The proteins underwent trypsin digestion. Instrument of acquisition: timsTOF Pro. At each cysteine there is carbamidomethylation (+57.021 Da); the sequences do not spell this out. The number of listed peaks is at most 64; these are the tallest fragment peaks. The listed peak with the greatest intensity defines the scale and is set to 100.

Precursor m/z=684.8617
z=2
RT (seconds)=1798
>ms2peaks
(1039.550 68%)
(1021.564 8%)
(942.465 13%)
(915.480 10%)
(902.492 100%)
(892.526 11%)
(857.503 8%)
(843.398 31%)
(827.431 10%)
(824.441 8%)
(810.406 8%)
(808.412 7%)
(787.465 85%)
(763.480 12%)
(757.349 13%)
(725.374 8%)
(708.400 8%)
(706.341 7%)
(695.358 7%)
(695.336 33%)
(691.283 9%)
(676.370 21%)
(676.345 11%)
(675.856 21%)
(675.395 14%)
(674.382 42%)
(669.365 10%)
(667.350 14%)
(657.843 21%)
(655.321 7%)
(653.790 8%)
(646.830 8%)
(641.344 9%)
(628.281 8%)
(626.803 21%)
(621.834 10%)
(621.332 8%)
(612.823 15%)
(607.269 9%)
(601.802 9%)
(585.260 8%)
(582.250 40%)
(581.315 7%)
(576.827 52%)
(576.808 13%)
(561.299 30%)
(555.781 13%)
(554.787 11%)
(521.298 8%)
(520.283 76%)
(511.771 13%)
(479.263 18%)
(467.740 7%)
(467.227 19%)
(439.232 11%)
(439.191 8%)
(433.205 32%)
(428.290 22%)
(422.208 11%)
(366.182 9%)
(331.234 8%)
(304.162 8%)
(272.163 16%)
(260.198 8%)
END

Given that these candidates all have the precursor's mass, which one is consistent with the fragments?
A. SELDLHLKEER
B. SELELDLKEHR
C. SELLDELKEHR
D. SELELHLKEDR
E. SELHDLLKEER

E, that is, SELHDLLKEER. b and y ions matched: 10 for A, 4 for B, 4 for C, 4 for D and 14 for E.

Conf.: confident, 99%
Annotated peaks: 304.162 y2, 433.205 y3, 439.232 a4, 467.227 b4, 479.263 int. LHDL, 511.771 y8-NH3 2+, 520.283 y8 2+, 561.299 y4, 576.827 y9 2+, 582.250 b5, 641.344 y10 2+, 674.382 y5, 675.856 p-H2O 2+, 676.345 p-NH3 2+, 695.336 b6, 787.465 y6, 808.412 b7, 902.492 y7, 1039.550 y8